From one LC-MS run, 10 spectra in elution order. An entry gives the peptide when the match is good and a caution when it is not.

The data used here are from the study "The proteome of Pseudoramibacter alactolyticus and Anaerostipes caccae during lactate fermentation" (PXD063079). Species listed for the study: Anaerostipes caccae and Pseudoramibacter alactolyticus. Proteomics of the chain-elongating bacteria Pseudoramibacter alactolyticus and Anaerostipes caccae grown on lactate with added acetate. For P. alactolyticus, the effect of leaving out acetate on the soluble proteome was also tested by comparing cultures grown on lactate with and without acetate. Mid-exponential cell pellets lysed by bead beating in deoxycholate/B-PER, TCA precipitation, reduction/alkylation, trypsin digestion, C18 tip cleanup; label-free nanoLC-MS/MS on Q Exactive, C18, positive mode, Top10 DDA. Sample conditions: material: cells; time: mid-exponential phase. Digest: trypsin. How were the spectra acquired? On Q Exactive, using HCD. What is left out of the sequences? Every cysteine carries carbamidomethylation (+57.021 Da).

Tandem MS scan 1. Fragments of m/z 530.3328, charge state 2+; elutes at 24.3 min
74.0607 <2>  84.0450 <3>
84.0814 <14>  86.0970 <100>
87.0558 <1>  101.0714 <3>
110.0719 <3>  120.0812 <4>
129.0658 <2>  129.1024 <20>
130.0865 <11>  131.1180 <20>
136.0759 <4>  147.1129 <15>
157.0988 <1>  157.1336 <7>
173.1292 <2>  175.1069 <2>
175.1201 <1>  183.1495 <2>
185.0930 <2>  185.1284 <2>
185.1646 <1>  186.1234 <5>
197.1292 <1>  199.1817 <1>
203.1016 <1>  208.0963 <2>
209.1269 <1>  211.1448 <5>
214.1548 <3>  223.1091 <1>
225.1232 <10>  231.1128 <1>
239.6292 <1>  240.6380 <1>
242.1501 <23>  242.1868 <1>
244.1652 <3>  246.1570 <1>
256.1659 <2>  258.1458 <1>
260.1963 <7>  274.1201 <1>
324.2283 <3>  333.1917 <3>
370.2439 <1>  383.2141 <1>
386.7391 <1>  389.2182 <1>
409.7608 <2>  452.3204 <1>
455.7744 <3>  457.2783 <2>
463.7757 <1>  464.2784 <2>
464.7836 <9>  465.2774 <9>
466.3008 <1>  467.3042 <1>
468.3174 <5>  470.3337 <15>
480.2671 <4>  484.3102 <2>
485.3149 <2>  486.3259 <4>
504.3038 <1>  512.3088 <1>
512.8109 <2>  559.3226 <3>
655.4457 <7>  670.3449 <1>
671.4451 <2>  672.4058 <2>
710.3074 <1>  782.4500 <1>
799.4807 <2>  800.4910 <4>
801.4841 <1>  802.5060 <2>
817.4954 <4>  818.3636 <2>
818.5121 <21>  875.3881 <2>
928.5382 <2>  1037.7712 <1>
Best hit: IQFGKP[Oxidation]IIK
Estimated probability: 0.60
Other contenders: something unlisted (prob. 0.40)
Assigned peaks: 147.11 is y1, 260.20 is y2, 486.33 is y4, 671.45 is y6, 818.51 is y7, 409.76 is y7 2+, 242.15 is b2, 389.22 is b3, 457.28 is b8 2+, 129.10 is y1-H2O, 130.09 is y1-NH3, 242.19 is y2-H2O, 468.32 is y4-H2O, 801.48 is y7-NH3, 465.28 is y8-NH3 2+, 225.12 is b2-NH3, 782.45 is b7-H2O, 214.15 is a2, 186.12 is int. GK, 333.19 is int. FGK, 84.05 is imm. Q-NH3, 84.08 is imm. K-NH3, 86.10 is imm. L/I, 101.07 is imm. Q, 120.08 is imm. F

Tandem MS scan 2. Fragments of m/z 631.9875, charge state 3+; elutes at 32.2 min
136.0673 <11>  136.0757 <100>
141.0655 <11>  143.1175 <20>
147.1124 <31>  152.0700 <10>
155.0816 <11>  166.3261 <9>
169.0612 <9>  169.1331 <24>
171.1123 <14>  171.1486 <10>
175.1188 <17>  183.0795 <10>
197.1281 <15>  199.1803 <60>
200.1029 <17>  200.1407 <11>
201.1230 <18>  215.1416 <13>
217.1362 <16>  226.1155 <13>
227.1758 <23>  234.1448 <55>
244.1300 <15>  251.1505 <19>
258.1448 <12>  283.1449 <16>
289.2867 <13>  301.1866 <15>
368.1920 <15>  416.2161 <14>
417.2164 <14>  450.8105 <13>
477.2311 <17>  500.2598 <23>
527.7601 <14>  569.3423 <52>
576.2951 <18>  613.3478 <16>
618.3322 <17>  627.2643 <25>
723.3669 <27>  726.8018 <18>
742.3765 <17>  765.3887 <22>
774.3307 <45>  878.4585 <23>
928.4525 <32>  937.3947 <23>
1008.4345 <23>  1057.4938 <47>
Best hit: SRGAQIEADEIFVSDGAK picked at isotope +1
Estimated probability: 0.99
Modified residues: none
Calculated mass: 1891.9276 Da
Source protein: LL-diaminopimelate aminotransferase (dapL, B0M8Z2)
Location: 92-109
Species: Anaerostipes caccae
Order taken from the database: S1-Q5, A8-D9, S14-A17
Assigned peaks: 147.11 is y1, 477.23 is y5, 576.30 is y6, 723.37 is y7, 500.26 is b5, 613.35 is b6, 742.38 is b7, 928.45 is b9, 1057.49 is b10, 200.14 is y2-H2O, 201.12 is y2-NH3, 258.14 is y3-NH3

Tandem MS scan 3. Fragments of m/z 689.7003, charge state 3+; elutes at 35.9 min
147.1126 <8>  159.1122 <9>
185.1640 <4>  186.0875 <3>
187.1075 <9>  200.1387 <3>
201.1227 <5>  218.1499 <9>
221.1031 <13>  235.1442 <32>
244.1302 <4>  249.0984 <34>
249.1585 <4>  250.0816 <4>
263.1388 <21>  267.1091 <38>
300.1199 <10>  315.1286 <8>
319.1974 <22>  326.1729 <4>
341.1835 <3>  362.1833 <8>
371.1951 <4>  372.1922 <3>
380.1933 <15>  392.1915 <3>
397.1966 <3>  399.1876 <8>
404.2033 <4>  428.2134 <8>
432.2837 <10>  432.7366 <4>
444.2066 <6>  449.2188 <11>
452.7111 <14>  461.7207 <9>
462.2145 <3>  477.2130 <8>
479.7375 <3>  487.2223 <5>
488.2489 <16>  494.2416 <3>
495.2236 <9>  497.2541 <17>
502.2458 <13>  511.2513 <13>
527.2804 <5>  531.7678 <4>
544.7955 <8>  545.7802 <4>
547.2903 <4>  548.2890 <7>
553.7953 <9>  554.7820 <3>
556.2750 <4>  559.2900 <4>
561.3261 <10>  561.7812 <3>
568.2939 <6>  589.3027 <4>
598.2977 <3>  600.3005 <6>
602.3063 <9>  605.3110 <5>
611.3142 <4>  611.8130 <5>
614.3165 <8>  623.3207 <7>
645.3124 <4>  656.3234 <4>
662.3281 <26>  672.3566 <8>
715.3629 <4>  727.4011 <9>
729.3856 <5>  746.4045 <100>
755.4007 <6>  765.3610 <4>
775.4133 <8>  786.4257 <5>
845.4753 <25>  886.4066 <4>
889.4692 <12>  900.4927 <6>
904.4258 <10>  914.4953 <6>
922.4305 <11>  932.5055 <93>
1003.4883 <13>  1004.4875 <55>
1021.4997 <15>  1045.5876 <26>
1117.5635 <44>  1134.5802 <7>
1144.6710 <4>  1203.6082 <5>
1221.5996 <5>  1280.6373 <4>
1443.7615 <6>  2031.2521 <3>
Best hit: EHIDKPSDVLSVGQEITAK picked at isotope +1
Estimated probability: 0.99
Modified residues: none
Calculated mass: 2065.0691 Da
Source protein: 4-hydroxy-3-methylbut-2-enyl diphosphate reductase (ispH, B0MJ43)
Location: 588-606
Species: Anaerostipes caccae
Order taken from the database: E1-H2, P6-S7, G13-Q14
Assigned peaks: 147.11 is y1, 218.15 is y2, 319.20 is y3, 432.28 is y4, 561.33 is y5, 746.40 is y7, 845.48 is y8, 932.51 is y9, 1045.59 is y10, 1144.67 is y11, 1443.76 is y14, 786.43 is y15 2+, 900.49 is y17 2+, 267.11 is b2, 380.19 is b3, 495.22 is b4, 623.32 is b5, 404.20 is b7 2+, 922.43 is b8, 461.72 is b8 2+, 1021.50 is b9, 511.25 is b9 2+, 1134.58 is b10, 1221.60 is b11, 611.31 is b11 2+, 200.14 is y2-H2O, 201.12 is y2-NH3, 672.36 is y6-NH3, 729.39 is y7-NH3, 914.50 is y9-H2O, 249.10 is b2-H2O, 362.18 is b3-H2O, 477.21 is b4-H2O, 605.31 is b5-H2O, 904.43 is b8-H2O, 452.71 is b8-H2O 2+, 1003.49 is b9-H2O, 502.25 is b9-H2O 2+, 1117.56 is b10-NH3, 559.29 is b10-NH3 2+, 1203.61 is b11-H2O, 602.31 is b11-H2O 2+, 159.11 is int. SV-CO, 186.09 is int. GQ, 187.11 is int. SV, 244.13 is int. DK, 300.12 is int. PSD, 315.13 is int. GQE, 341.18 is int. DKP, 371.20 is int. QEI, 399.19 is int. PSDV, 428.21 is int. DKPS, 611.81 is b11 2+ iso1, 1004.49 is b9-H2O iso1

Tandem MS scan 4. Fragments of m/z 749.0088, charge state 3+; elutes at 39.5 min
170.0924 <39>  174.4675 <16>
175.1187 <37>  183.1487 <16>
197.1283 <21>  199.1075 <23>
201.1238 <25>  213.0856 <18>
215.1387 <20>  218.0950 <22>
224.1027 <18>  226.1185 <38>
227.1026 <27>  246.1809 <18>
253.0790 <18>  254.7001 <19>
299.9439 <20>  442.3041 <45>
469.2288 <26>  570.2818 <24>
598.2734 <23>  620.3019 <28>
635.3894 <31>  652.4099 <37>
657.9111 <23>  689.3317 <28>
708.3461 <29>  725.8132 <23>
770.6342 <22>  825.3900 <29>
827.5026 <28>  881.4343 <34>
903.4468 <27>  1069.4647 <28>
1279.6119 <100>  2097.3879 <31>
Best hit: NMEM[Oxidation]ISDKPLEDNLEYMR picked at isotope +1
Estimated probability: 0.65
Other contenders: NM[Oxidation]EMISDKPLEDNLEYMR picked at isotope +1 (prob. 0.20)
Source protein: Dihydroorotate dehydrogenase B (NAD(+)), catalytic subunit (ANACAC_02954, B0MHJ2)
Location: 90-107
Species: Anaerostipes caccae
Assigned peaks for the leading candidate: 175.12 is y1, 469.23 is y3, 598.27 is y4, 825.39 is y6, 1069.46 is y8, 1279.61 is y10, 218.10 is a2

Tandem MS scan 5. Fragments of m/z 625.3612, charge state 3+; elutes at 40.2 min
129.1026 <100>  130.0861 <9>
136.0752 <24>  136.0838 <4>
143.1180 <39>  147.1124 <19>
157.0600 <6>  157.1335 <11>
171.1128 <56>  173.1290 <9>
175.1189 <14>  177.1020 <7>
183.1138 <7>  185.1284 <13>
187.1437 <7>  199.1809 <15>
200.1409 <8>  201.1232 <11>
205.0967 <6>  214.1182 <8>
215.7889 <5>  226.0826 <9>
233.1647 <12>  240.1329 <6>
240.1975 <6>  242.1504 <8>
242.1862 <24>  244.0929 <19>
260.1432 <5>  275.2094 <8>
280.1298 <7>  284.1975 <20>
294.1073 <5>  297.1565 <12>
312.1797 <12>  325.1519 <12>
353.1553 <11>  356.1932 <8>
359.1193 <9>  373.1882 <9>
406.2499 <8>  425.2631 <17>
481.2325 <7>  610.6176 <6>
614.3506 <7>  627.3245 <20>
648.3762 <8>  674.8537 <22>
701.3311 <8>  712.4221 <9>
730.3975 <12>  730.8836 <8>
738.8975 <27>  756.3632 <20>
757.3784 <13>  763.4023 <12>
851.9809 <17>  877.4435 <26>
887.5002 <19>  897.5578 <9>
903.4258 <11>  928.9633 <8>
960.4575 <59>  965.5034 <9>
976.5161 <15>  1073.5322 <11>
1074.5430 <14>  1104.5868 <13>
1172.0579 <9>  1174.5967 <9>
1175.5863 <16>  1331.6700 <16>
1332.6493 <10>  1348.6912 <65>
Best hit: VALLKPFQVNDELMKK picked at isotope +1
Estimated probability: 0.99
Modified residues: none
Calculated mass: 1872.0543 Da
Source protein: Ornithine carbamoyltransferase (argF, B0M9C8)
Location: 243-258
Species: Anaerostipes caccae
Order taken from the database: P6-F7, E12-L13
Assigned peaks: 147.11 is y1, 275.21 is y2, 406.25 is y3, 648.38 is y5, 763.40 is y6, 877.44 is y7, 976.52 is y8, 1104.59 is y9, 1348.69 is y11, 674.85 is y11 2+, 738.90 is y12 2+, 851.98 is y14 2+, 887.50 is y15 2+, 171.11 is b2, 284.20 is b3, 897.56 is b8, 129.10 is y1-H2O, 130.09 is y1-NH3, 1331.67 is y11-NH3, 143.12 is a2, 359.12 is int. NDE, 373.19 is int. PFQ, 701.33 is int. PFQVND

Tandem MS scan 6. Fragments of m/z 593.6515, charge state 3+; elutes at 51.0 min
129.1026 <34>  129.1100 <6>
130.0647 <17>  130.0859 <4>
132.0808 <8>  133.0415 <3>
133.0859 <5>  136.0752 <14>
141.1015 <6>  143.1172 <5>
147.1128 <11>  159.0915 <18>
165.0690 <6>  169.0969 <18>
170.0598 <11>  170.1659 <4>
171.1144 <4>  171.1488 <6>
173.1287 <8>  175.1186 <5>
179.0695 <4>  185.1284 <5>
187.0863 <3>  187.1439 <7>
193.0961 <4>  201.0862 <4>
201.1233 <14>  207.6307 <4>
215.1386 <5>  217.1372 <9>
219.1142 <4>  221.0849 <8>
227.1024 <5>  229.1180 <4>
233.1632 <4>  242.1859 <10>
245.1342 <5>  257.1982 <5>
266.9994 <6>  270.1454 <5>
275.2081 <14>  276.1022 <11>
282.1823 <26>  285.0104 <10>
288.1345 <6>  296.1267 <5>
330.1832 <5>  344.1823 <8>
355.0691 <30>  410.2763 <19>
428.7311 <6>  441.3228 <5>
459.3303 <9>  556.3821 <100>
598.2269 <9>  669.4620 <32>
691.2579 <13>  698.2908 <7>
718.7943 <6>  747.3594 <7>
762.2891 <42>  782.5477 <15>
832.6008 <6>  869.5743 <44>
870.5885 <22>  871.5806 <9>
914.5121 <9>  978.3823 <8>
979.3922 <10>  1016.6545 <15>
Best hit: M[Oxidation]QN[Deamidated]GGWAFSIIPAIKK picked at isotope +1
Estimated probability: 0.90
Modified residues: oxidation on M1 and deamidation on N3
Calculated mass: 1776.9233 Da
Source protein: PTS system, mannose/fructose/sorbose family, IID component (ANACAC_03620, B0MJ15)
Location: 31-46
Species: Anaerostipes caccae
Order taken from the database: M1-Q2, N3-W6, A13-I14
Assigned peaks: 147.11 is y1, 275.21 is y2, 459.33 is y4, 556.38 is y5, 669.46 is y6, 782.55 is y7, 869.57 is y8, 1016.65 is y9, 276.10 is b2, 691.26 is b6, 762.29 is b7, 129.10 is y1-H2O, 130.09 is y1-NH3, 257.20 is y2-H2O, 698.29 is b7-CH4SO, 978.38 is b9-H2O, 141.10 is int. PA-CO, 169.10 is int. PA, 173.13 is int. SI-CO, 185.13 is int. AI, 201.12 is int. SI, 219.11 is int. AF, 242.19 is int. IK, 282.18 is int. IPA, 410.28 is int. PAIK, 159.09 is imm. W, 979.39 is b9-H2O iso1

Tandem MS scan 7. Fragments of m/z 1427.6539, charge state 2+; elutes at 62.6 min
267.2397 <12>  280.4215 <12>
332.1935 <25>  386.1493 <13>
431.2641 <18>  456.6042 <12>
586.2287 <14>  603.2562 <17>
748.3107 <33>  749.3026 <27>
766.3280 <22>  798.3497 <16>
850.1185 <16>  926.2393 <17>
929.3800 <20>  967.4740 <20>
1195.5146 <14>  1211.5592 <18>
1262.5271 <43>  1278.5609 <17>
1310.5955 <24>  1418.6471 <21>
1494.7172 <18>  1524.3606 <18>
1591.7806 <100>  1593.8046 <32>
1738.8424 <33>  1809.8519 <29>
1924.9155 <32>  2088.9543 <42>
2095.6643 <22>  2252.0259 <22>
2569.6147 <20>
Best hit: EACNKYYDAFPAIVEDYMNQVNAK picked at isotope +1
Estimated probability: 0.99
Modified residues: only the fixed ones
Calculated mass: 2852.2786 Da
Source protein: Pyruvate:ferredoxin oxidoreductase (nifJ, B0MBA7)
Location: 230-253
Species: Anaerostipes caccae
Order taken from the database: E1-K5, A12-I13, E15-D16, Y17-Q20, N22-K24
Assigned peaks: 332.19 is y3, 431.26 is y4, 967.47 is y8, 1211.56 is y10, 1310.60 is y11, 1494.72 is y13, 1591.78 is y14, 1738.84 is y15, 1809.85 is y16, 1924.92 is y17, 603.26 is b5, 766.33 is b6, 929.38 is b7, 1262.53 is b10, 586.23 is b5-NH3, 748.31 is b6-H2O, 749.30 is b6-NH3, 1418.65 is precursor-NH3 2+

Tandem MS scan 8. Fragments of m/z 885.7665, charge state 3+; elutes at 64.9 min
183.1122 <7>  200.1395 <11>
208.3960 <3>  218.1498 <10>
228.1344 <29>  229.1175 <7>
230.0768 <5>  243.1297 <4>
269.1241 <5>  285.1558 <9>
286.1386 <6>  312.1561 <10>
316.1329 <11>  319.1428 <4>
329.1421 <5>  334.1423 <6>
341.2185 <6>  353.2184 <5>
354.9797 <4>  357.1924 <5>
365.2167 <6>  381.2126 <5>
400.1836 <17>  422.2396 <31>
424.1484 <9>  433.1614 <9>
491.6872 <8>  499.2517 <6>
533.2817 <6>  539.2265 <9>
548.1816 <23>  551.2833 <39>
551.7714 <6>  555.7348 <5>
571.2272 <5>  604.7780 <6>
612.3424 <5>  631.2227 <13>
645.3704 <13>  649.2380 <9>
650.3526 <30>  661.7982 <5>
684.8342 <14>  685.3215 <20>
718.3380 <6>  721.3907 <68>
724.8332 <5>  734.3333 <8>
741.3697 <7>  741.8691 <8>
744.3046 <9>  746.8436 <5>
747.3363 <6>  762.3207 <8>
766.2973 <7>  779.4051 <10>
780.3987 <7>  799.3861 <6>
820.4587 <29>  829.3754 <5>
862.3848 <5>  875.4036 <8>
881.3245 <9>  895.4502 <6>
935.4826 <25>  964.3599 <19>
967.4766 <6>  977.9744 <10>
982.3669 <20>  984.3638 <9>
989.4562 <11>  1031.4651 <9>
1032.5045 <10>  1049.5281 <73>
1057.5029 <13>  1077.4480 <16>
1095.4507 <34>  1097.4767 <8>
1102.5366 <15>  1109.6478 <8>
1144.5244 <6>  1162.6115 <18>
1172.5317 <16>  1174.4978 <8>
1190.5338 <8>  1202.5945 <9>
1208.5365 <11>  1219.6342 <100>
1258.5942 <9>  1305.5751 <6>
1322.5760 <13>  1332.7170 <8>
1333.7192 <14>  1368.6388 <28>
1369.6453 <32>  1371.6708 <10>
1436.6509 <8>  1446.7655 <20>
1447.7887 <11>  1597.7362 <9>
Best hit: GPGNDFLGWIDLPVDYDKEEFAR picked at isotope +2
Estimated probability: 0.55
Other contenders: something unlisted (prob. 0.45)
Assigned peaks: 779.41 is y6, 1368.64 is y11, 684.83 is y11 2+, 741.37 is y12 2+, 1057.50 is b10, 1172.53 is b11, 424.15 is b5-NH3, 741.87 is y12 2+ iso1, 1369.65 is y11 iso1

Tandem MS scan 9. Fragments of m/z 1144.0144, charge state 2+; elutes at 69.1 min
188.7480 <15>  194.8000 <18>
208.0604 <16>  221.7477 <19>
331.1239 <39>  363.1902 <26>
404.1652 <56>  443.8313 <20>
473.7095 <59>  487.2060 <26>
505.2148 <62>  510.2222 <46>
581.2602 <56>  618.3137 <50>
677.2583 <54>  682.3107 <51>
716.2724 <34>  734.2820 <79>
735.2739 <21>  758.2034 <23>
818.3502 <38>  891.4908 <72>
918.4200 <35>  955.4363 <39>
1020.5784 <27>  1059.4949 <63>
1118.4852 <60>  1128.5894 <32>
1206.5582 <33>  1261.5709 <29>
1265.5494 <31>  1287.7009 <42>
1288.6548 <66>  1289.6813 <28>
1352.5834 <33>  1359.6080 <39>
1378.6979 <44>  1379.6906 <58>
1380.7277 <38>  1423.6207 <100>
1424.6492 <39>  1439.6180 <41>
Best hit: CFITN[Deamidated]GGIASFYCITAM[Oxidation]TDK
Estimated probability: 0.90
Modified residues: deamidation on N5 and oxidation on M17
Calculated mass: 2286.0007 Da
Source protein: Acyl-CoA dehydrogenase, C-terminal domain protein (ANACAC_01346, B0MCQ4)
Location: 153-172
Species: Anaerostipes caccae
Order taken from the database: C1-I8, Y12-I14, T18-K20
Assigned peaks: 363.19 is y3, 510.22 is y4, 581.26 is y5, 682.31 is y6, 1118.49 is y9, 1265.55 is y10, 1352.58 is y11, 1423.62 is y12, 618.31 is y6-CH4SO, 677.26 is b6-NH3, 734.28 is b7-NH3, 331.12 is int. TN[Deamidated]GG

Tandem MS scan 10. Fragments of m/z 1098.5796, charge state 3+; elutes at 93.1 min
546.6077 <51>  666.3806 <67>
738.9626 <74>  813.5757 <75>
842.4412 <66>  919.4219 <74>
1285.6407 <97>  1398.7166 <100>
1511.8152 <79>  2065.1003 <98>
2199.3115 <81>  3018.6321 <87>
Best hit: IM[Oxidation]EQAEWVILPEVINLIAEGSVSVSEGHVK picked at isotope +1
Estimated probability: 0.35
Other contenders: IMEQAEW[Oxidation]VILPEVINLIAEGSVSVSEGHVK picked at isotope +1 (prob. 0.10); IM[Oxidation]EQAEWVILPEVIN[Deamidated]LIAEGSVSVSEGHVK (prob. 0.10); something unlisted (prob. 0.45)
Assigned peaks for the leading candidate: 842.44 is y8, 1285.64 is y13, 1398.72 is y14, 1511.82 is y15, 666.38 is int. PEVINL